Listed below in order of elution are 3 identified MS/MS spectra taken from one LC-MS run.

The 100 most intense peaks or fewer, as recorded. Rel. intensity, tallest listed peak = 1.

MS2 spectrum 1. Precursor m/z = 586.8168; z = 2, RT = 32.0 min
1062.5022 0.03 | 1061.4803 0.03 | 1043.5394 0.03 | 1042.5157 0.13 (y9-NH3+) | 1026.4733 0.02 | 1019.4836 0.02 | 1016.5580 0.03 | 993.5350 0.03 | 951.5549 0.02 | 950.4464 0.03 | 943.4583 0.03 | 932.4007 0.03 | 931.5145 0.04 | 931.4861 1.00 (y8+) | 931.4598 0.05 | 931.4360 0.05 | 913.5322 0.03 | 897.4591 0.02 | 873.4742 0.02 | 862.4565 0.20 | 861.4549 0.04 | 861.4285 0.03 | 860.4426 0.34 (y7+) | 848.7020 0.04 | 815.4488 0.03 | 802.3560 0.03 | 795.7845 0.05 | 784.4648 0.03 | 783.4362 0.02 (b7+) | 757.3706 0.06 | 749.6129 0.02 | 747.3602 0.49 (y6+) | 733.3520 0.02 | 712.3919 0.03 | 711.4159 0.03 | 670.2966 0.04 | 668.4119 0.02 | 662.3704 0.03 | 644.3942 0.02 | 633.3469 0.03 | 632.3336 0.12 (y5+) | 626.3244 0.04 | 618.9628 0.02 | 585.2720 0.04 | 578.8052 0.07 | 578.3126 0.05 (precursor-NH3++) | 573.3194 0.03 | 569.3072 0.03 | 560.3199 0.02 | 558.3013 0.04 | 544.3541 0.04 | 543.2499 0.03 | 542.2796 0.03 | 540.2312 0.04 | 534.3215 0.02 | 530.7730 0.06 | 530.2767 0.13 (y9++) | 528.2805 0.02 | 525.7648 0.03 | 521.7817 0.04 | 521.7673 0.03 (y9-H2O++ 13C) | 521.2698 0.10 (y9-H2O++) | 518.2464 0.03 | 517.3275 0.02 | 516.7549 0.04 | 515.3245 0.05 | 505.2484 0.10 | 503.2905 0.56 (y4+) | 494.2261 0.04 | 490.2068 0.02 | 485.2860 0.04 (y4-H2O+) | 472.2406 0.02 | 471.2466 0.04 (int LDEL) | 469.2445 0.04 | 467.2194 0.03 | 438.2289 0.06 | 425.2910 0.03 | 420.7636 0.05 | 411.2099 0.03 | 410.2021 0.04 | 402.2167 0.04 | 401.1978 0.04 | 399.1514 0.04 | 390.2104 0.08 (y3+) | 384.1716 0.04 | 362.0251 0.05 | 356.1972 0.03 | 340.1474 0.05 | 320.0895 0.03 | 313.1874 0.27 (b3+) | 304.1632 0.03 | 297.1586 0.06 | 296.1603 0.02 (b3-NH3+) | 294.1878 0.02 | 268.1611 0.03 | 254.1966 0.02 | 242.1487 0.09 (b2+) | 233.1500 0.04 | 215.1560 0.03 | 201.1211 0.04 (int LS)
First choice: LQALDELSQR, probability 99%
Formula: C49H85N15O18
Theoretical neutral mass: 1171.6197 Da
Precursor error: -0.6 ppm
Backbone bonds with an ion: 7 of 9
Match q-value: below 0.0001
Protein's organism: Caulobacter vibrioides

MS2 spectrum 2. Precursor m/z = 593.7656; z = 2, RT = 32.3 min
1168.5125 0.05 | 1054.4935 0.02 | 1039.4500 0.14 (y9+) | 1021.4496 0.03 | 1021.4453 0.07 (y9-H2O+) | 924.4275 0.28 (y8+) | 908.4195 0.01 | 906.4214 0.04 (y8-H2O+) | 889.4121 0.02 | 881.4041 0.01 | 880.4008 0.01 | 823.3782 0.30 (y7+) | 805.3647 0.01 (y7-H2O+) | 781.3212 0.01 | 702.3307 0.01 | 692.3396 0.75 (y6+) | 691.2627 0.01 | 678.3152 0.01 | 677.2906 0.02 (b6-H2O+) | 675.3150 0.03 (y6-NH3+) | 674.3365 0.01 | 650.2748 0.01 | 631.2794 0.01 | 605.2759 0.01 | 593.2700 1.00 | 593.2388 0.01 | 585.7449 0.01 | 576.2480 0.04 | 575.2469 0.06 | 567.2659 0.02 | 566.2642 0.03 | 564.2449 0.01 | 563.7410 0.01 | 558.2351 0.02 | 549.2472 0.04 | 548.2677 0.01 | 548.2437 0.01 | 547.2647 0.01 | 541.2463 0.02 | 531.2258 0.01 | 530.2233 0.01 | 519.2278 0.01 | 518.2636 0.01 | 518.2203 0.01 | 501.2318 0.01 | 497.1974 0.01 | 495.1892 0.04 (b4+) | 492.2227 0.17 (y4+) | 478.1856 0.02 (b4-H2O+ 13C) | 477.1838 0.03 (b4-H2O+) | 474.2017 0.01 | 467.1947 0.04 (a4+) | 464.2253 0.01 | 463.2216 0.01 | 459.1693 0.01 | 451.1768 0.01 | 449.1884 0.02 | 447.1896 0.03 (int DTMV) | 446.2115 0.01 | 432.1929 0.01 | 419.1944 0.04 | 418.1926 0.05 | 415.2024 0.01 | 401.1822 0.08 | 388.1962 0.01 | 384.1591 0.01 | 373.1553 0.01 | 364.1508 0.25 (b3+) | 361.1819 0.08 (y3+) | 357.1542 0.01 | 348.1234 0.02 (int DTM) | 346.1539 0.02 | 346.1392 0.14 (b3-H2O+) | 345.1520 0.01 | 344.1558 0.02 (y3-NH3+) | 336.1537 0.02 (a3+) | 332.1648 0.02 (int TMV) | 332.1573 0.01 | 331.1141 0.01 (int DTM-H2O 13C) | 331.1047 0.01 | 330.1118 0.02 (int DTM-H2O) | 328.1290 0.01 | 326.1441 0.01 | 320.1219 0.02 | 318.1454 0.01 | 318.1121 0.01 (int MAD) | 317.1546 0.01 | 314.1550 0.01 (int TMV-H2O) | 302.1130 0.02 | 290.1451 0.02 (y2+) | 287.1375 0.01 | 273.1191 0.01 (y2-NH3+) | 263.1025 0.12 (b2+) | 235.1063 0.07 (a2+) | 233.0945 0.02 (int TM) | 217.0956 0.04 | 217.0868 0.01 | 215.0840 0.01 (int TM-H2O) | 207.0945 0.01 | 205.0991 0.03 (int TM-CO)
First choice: FDTMVTMADR, probability 99%
Formula: C49H79N13O17S2
Theoretical neutral mass: 1185.5158 Da
Precursor error: +0.7 ppm
Backbone bonds with an ion: 7 of 9
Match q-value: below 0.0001
Protein's organism: Caulobacter vibrioides

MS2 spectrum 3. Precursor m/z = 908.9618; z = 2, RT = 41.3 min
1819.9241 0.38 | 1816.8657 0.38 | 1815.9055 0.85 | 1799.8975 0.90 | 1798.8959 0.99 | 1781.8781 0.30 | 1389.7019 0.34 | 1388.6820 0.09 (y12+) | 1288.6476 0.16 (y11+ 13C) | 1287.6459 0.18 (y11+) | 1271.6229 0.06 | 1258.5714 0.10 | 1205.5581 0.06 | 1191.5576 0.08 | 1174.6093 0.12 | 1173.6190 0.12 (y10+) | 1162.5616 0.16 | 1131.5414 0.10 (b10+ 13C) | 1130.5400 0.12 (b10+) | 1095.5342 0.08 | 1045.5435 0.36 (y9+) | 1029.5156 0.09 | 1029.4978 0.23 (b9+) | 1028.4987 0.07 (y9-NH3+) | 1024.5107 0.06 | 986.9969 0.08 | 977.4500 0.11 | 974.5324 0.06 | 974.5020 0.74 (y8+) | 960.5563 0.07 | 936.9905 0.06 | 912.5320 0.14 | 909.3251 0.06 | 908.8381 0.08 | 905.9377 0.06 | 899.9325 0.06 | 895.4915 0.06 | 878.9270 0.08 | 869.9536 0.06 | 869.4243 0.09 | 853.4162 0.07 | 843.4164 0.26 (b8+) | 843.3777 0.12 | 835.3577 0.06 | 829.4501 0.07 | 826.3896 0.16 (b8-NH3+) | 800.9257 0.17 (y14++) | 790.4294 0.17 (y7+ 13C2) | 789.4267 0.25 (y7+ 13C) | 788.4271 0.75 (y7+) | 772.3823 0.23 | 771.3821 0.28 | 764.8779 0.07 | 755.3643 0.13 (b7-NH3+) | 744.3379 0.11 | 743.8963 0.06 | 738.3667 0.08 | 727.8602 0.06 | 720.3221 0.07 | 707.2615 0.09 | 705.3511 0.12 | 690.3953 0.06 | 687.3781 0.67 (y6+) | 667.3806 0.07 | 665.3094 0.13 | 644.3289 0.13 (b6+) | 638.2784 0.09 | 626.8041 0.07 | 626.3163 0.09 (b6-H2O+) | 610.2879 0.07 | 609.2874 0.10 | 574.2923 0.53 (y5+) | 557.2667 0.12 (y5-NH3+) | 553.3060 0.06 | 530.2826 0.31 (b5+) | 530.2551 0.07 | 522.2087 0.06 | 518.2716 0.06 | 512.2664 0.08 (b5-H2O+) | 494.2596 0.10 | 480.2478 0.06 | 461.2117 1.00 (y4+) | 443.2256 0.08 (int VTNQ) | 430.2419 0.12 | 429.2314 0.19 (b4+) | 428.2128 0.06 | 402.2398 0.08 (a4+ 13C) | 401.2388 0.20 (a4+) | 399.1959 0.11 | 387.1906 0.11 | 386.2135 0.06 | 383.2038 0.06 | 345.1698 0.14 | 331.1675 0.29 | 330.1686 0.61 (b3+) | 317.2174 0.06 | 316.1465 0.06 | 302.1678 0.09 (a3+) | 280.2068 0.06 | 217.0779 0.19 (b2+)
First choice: TDLVTNQAWTLIDNGR, probability 99%
Formula: C78H125N23O27
Theoretical neutral mass: 1815.9115 Da
Precursor error: -1.4 ppm
Backbone bonds with an ion: 11 of 15
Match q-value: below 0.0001
Protein's organism: Caulobacter vibrioides

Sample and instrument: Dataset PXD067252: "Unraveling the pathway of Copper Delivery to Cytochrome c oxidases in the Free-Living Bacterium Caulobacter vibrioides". Organism: Caulobacter vibrioides NA1000. The protease here was trypsin. These spectra were measured on timsTOF Pro.